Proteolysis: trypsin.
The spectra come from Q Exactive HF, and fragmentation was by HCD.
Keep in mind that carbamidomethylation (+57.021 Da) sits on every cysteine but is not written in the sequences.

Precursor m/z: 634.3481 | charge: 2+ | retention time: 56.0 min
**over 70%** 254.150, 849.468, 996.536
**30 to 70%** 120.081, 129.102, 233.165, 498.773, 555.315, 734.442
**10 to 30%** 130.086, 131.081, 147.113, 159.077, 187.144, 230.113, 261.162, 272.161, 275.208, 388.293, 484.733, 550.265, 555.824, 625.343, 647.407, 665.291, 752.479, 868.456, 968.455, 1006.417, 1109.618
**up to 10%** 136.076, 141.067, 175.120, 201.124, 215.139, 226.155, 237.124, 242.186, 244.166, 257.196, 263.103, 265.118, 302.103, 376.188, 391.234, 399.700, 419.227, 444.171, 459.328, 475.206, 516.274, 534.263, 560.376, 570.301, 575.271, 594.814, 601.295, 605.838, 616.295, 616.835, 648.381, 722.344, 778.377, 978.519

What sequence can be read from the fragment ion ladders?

The precursor appears at m/z 634.3481 with charge 2+; its neutral mass is 1266.682 Da.

With water plus a proton (19.018) as the starting point, the y ladder from the C-terminus reads:
y1 147.113: +128.095 = K
y2 275.208: +128.095 = K
y3 388.293: +113.085 = L/I
y4 459.328: +71.035 = A
y5 560.376: +101.048 = T
y6 647.407: +87.031 = S
y7 734.442: +87.035 = S
y8 849.468: +115.026 = D
y9 996.536: +147.068 = F
y10 1109.618: +113.082 = L/I
MH+ - last y ion: 158.07 = a gap that may be A + S, or G + T (this step gives no order)

b series (read from the N-terminus; start 1.007, a proton):
b2 159.077: +158.070 = a gap that may be A + S, or G + T (this step gives no order)
b3 272.161: +113.084 = L/I
b4 419.227: +147.066 = F

These steps get as far as <158.070>LFDSSTALKK, leaving the gaps open. Any L could be I.

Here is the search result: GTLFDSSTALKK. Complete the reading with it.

The gap of 158.070 is GT, calculated 158.069.
Peptide mass: 1266.682 Da (calculated).

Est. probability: 99%
Fragment assignments: 147.11 [y1+], 275.21 [y2+], 388.29 [y3+], 459.33 [y4+], 560.38 [y5+], 647.41 [y6+], 734.44 [y7+], 849.47 [y8+], 996.54 [y9+], 498.77 [y9++], 1109.62 [y10+], 555.32 [y10++], 605.84 [y11++], 159.08 [b2+], 272.16 [b3+], 419.23 [b4+], 129.10 [y1-H2O+], 130.09 [y1-NH3+], 257.20 [y2-H2O+], 978.52 [y9-H2O+], 141.07 [b2-H2O+], 254.15 [b3-H2O+], 131.08 [a2+], 244.17 [a3+], 391.23 [a4+], 625.34 [precursor-H2O++], 187.14 [internal TL-CO], 215.14 [internal TL], 233.17 [internal LF-CO], 242.19 [internal LK], 261.16 [internal LF], 263.10 [internal FD], 376.19 [internal LFD], 120.08 [imm(F)]